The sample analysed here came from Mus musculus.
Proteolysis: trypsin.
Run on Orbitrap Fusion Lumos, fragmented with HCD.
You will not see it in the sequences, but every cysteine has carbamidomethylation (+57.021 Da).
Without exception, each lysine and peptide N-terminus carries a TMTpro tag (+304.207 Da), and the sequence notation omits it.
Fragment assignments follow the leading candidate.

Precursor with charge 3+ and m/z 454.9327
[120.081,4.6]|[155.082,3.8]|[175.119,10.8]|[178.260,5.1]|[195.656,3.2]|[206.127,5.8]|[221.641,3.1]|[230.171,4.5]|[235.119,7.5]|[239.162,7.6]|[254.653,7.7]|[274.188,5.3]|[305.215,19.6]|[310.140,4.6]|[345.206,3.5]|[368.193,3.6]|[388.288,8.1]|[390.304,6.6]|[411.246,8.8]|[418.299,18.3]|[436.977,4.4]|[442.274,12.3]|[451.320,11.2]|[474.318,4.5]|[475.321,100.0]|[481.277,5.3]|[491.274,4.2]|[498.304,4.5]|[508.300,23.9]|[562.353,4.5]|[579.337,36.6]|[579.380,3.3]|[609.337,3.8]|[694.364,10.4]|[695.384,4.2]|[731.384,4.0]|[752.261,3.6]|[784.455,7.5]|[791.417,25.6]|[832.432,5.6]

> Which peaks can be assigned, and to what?
mz,ion
175.12,y1
274.19,y2
411.25,y3
206.13,y3(2+)
508.30,y4
254.65,y4(2+)
579.34,y5
694.36,y6
791.42,y7
418.30,b1
475.32,b2
784.46,b5
491.27,y4-NH3
390.30,a1
155.08,GP internal
235.12,PH internal
310.14,PPD internal
305.22,intact tag

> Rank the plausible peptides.
LGPPDAPHVR
Conf.: confident, 99%